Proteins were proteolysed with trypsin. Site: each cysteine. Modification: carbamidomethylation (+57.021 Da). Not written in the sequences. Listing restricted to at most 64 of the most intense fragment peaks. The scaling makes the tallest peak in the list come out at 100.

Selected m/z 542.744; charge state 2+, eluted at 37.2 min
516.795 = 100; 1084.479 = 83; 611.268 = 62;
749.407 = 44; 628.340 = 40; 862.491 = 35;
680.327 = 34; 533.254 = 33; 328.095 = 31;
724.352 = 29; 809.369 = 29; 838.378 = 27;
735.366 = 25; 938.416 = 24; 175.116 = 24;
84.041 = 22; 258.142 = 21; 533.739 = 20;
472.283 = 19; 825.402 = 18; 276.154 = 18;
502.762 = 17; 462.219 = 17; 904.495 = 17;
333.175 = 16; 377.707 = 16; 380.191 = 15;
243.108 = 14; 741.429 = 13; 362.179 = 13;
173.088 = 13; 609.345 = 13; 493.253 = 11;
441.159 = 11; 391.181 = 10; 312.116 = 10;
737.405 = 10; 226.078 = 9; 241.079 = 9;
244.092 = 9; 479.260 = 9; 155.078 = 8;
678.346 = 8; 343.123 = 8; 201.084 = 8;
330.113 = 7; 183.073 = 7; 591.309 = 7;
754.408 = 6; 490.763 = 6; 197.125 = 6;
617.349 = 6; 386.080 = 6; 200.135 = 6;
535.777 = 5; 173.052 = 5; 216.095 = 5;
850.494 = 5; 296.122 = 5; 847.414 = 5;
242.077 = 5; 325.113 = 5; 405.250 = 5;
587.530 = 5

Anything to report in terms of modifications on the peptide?
None.

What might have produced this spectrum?
DGSTLGYDEK
Confidence in the match: 99%
Other contenders: n/a

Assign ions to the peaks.
276.154 → y2
391.181 → y3
611.268 → y5
724.352 → y6
825.402 → y7
258.142 → y2-H2O
242.077 → b3-H2O
343.123 → b4-H2O
533.739 → precursor-H2O^2+
1084.479 → precursor

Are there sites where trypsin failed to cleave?
No missed cleavages.